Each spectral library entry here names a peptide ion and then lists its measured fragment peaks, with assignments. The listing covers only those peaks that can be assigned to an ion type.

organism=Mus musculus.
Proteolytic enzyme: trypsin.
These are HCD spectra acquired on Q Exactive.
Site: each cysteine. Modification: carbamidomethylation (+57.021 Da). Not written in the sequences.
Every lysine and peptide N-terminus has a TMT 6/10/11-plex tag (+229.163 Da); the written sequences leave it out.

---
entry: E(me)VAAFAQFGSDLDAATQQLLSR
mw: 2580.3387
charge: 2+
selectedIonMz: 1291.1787
peak_mz: [101.071,112.087,120.081,158.092,171.113,175.119,191.117,200.103,212.103,219.113,230.113,230.170,242.150,245.125,257.125,262.151,290.150,345.234,358.172,373.229,444.302,472.297,488.319,515.340,543.334,586.376,614.371,733.444,744.437,761.439,832.476,845.484,916.522,932.535,960.536,969.545,987.558,1107.599,1108.607,1215.675,1366.679,1417.728,1474.744,1475.753]
int: [2,3,11,3,2,11,2,2,1,2,3,87,2,3,2,5,2,35,2,100,24,64,4,8,74,7,66,11,2,29,14,3,3,2,12,2,29,2,2,7,2,2,4,5]
annotation: ["immonium Q","immonium R-NH3","immonium F","y1-NH3","int. VA","y1","int. AF-CO","int. AQ","int. TQ-H2O","int. AF","int. TQ","intact tag","int. QL","y2-NH3","int. QQ","y2","int. AAF","a1","int. TQQ","b1","a2","b2","y4","a3","b3","a4","b4","a5","y6","b5","b6","y7","y8","a7","b7","y9-H2O","y9","b8","b8 isotope","y11","b11","y13","y14","y14 isotope"]
Reliability: probable, 90%